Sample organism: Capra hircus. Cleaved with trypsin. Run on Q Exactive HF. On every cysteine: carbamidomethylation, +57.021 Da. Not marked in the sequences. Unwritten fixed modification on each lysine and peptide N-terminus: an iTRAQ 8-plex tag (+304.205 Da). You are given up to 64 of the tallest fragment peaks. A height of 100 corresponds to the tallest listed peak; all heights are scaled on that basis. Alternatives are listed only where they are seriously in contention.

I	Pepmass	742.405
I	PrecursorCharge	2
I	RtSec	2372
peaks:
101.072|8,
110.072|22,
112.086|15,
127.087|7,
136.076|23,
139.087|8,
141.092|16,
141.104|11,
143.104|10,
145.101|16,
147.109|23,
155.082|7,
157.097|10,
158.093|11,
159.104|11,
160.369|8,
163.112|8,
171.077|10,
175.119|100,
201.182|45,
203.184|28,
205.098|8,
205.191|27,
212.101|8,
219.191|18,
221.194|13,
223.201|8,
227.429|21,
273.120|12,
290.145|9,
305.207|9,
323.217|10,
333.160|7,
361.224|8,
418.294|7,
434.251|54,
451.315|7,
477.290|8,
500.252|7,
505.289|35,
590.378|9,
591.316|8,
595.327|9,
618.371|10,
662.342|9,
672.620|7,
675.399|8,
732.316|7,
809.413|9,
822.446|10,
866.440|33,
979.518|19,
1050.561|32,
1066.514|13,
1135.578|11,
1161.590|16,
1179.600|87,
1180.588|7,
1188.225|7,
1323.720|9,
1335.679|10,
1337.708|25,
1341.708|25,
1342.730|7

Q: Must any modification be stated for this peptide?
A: The answer is no.

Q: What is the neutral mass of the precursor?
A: 1482.795 Da, the result of (m/z minus 1.00728) times 2.

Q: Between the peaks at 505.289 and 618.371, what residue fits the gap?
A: The residue mass of leucine or isoleucine (L/I) is 113.084, which matches the gap of 113.082.

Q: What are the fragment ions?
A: 175.119 y1 +R, 290.145 y2 +D, 591.316 y5 +TTV, 662.342 y6 +A, 809.413 y7 +F, 866.440 y8 +G, 979.518 y9 +I, 1050.561 y10 +A, 434.251 b1 +E, 505.289 b2 +A, 618.371 b3 +I, 675.399 b4 +G, 158.093 y1-NH3, 273.120 y2-NH3, 477.290 a2, 590.378 a3, 112.086 imm(R-NH3)

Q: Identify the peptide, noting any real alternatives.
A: EAIGFATTVDR (almost certain, 99%)